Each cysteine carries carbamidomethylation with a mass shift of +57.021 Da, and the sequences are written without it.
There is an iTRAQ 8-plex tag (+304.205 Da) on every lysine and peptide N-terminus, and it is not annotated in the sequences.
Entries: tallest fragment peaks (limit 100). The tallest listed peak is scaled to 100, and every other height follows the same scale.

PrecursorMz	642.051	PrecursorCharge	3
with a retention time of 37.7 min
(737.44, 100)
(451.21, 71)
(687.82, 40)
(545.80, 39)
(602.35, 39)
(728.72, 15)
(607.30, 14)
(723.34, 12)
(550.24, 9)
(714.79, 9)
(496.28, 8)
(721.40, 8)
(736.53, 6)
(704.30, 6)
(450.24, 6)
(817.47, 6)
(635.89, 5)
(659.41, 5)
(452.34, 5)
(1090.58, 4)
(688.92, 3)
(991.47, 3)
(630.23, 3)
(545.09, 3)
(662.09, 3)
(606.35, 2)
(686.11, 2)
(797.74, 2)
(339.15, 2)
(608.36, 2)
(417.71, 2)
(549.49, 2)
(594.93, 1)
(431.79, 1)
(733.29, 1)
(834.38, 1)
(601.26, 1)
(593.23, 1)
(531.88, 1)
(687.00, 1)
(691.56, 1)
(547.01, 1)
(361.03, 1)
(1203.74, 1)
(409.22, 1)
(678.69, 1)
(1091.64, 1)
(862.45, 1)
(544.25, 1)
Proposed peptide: PFLAEEVLNGVK 99%
Modified residues: only the fixed ones
Theoretical neutral mass: 1923.1291 Da
Bond coverage: 6 of 11
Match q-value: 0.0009
Source protein: Pyrroline-5-carboxylate reductase (PRO3, P32263)
Species: Saccharomyces cerevisiae
Neutral mass: 1923.131 Da
Explained peaks:
451.21	y1
452.34	y1 M+1
496.28	b6++
545.80	b7++
550.24	y2
602.35	b8++
607.30	y3
608.36	y3 M+1
659.41	b9++
687.82	b10++
704.30	y4-NH3
721.40	y4
728.72	b11-H2O++ or b11-NH3++
737.44	b11++
817.47	y5-NH3
991.47	b6
1090.58	b7
1091.64	b7 M+1

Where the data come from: Organism of origin: Saccharomyces cerevisiae. Proteolysis: trypsin. Which fragmentation method? CID. Fragment m/z values are accurate only to about 0.5.